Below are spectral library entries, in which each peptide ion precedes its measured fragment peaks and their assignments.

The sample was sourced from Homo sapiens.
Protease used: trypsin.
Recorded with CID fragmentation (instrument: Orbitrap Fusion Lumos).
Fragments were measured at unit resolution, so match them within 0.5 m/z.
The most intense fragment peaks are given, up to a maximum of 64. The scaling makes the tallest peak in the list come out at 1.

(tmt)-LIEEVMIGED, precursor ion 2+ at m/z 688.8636
[245.0,0.03] "y2-H2O"
[300.2,0.05]
[302.1,0.02] "y3-H2O"
[320.1,0.14] "y3"
[343.2,0.01]
[376.3,0.04]
[431.2,0.02]
[433.2,0.15] "y4"
[472.8,0.11]
[477.4,0.03]
[510.1,0.02]
[520.4,0.02]
[529.3,0.71]
[532.7,0.02]
[557.8,0.26]
[564.2,0.11] "y5"
[574.4,0.06]
[575.4,0.02]
[585.4,0.01]
[589.8,0.03]
[592.4,0.05]
[593.3,0.02]
[621.7,0.02]
[622.4,0.43]
[626.6,0.02]
[631.3,0.02]
[632.0,0.01]
[633.5,0.03]
[638.9,0.14]
[644.3,0.02]
[646.0,0.04]
[657.4,0.03]
[659.6,0.06]
[663.2,0.04]
[667.7,0.01]
[671.1,0.03]
[672.1,0.02]
[676.9,0.03]
[678.0,1.00]
[678.7,0.04]
[679.9,0.08] "prec-H2O^2+"
[714.4,0.02] "b4"
[721.2,0.05]
[722.6,0.02]
[781.2,0.06]
[788.6,0.01]
[793.1,0.05]
[796.4,0.02]
[805.8,0.03]
[813.5,0.22] "b5"
[845.4,0.02]
[884.6,0.01]
[938.5,0.04]
[939.4,0.03]
[944.6,0.47] "b6"
[945.5,0.03] "b6 13C"
[951.9,0.03]
[967.5,0.02]
[988.9,0.06]
[989.5,0.02]
[1024.5,0.13]
[1025.1,0.05]
[1057.6,0.60] "b7"
[1114.7,0.07] "b8"
Confidence in the match: almost certain

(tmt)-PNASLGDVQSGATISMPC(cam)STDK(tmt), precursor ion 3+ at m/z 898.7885
[376.2,0.04] "y1"
[469.0,0.13] "y6^2+"
[491.4,0.02] "y2"
[492.5,0.02]
[512.3,0.02] "b3"
[534.3,0.02]
[577.9,0.02]
[592.5,0.01]
[599.6,0.03]
[619.6,0.05] "b11-H2O^2+"
[628.4,0.02] "b11^2+"
[634.4,0.02]
[664.2,0.20] "b12^2+"
[679.4,0.03] "y4"
[685.1,0.03] "y10^2+"
[696.6,0.01]
[705.7,0.23] "b13-H2O^2+"
[712.4,0.02] "b5"
[713.5,0.01]
[714.7,0.19] "b13^2+"
[715.6,0.04]
[716.5,0.02]
[762.3,1.00] "b14-H2O^2+"
[771.3,0.13] "b14^2+"
[796.8,0.11]
[805.7,0.55] "b15-H2O^2+"
[806.7,0.02]
[814.8,0.25] "b15^2+"
[835.5,0.09]
[862.3,0.10]
[863.1,0.02]
[870.9,0.17] "b16-H2O^2+"
[871.5,0.28]
[878.1,0.04]
[880.3,0.04] "b16^2+"
[884.5,0.02] "b7"
[887.1,0.02]
[918.5,0.01]
[919.7,0.02]
[928.7,0.01]
[935.6,0.03]
[936.6,0.89] "y6"
[937.5,0.47] "y6 13C"
[938.6,0.04]
[969.3,0.02]
[983.6,0.06] "b8"
[984.5,0.04] "b8 13C"
[1067.6,0.13] "y7"
[1068.6,0.09] "y7 13C"
[1094.0,0.02]
[1111.7,0.05] "b9"
[1112.6,0.04] "b9 13C"
[1154.6,0.24] "y8"
[1155.6,0.19] "y8 13C"
[1156.5,0.01]
[1267.7,0.02] "y9"
[1268.7,0.02]
[1326.8,0.04] "b12"
[1327.7,0.05]
[1410.7,0.02]
[1540.9,0.02] "b14"
[1541.9,0.02]
[1758.9,0.03] "b16"
[1759.9,0.06]
Confidence in the match: almost certain

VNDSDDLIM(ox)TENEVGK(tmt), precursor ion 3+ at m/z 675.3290
[376.3,0.11] "y1"
[377.3,0.04] "y1 13C"
[388.5,0.04]
[433.4,1.00] "y2"
[434.3,0.31] "y2 13C"
[503.6,0.10] "y7^2+"
[520.4,0.13]
[521.3,0.08]
[532.4,0.29] "y3"
[533.4,0.09] "y3 13C"
[549.9,0.06]
[568.0,0.10] "y8-H2O^2+"
[572.5,0.05]
[576.8,0.19] "y8^2+"
[577.4,0.21]
[581.3,0.13]
[602.3,0.06]
[603.3,0.08]
[614.4,0.09]
[616.5,0.04]
[621.3,0.05]
[622.3,0.06]
[623.4,0.04]
[625.0,0.05]
[633.7,0.25] "y9^2+"
[634.6,0.05]
[643.9,0.20]
[646.2,0.04] "b6"
[650.6,0.13]
[654.6,0.05]
[657.7,0.08]
[658.5,0.05]
[659.4,0.52]
[661.4,0.04] "y4"
[663.9,0.08]
[664.9,0.07]
[666.9,0.17]
[720.3,0.06]
[738.3,0.14]
[747.3,0.57] "y11^2+ or b13^2+"
[748.3,0.12]
[749.5,0.06]
[759.3,0.09] "b7"
[760.4,0.06]
[774.3,0.04]
[775.4,0.06] "y5"
[779.4,0.04]
[782.8,0.06]
[787.7,0.12]
[788.4,0.07]
[796.8,0.38] "b14^2+"
[825.5,0.04]
[831.4,0.10]
[855.5,0.07]
[856.4,0.04]
[862.6,0.04]
[872.5,0.19] "b8"
[873.5,0.16]
[918.4,0.09]
[1019.6,0.05] "b9"
[1020.4,0.07]
[1032.5,0.04]
[1250.6,0.04]
[1493.7,0.06] "y11"
Confidence in the match: almost certain

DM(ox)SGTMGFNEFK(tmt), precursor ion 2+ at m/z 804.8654
[376.3,0.24] "y1"
[458.3,0.03]
[463.3,0.08]
[464.3,0.03]
[490.2,0.04] "b5-H2O"
[508.2,0.04] "b5"
[523.4,0.28] "y2"
[539.4,0.04]
[545.2,0.03]
[563.2,0.03]
[575.2,0.03]
[603.3,0.06]
[621.3,0.18] "b6-H2O or y9-H2O^2+"
[630.4,0.03] "y9^2+"
[639.2,0.10] "b6"
[652.5,0.16] "y3"
[660.1,0.04]
[664.9,0.09] "y10-H2O^2+"
[672.0,0.03]
[673.9,0.22] "y10^2+"
[678.3,0.06] "b7-H2O"
[696.2,0.04] "b7"
[738.3,0.03]
[747.4,0.05] "y11^2+"
[764.0,0.07]
[766.5,0.38] "y4"
[769.1,0.03]
[772.3,0.03]
[773.1,1.00]
[777.7,0.04]
[778.4,0.04]
[779.4,0.03]
[781.0,0.03]
[783.6,0.03]
[787.1,0.27]
[788.4,0.04]
[796.0,0.29] "prec-H2O^2+"
[825.3,0.12] "b8-H2O"
[843.3,0.08] "b8"
[913.6,0.17] "y5"
[918.6,0.35]
[919.6,0.03]
[939.4,0.03] "b9-H2O"
[953.5,0.03] "y6-NH3"
[957.4,0.04] "b9"
[970.6,0.72] "y6"
[971.7,0.04] "y6 13C"
[987.6,0.03]
[1051.3,0.03]
[1068.4,0.06] "b10-H2O"
[1069.4,0.04]
[1086.4,0.11] "b10"
[1101.6,0.25] "y7"
[1114.9,0.10]
[1115.6,0.05]
[1151.6,0.03]
[1202.6,0.07] "y8"
[1215.4,0.06] "b11-H2O"
[1216.5,0.03]
[1233.5,0.13] "b11"
[1259.6,0.09] "y9"
[1346.7,0.09] "y10"
[1388.7,0.03]
[1451.7,0.03]
Confidence in the match: almost certain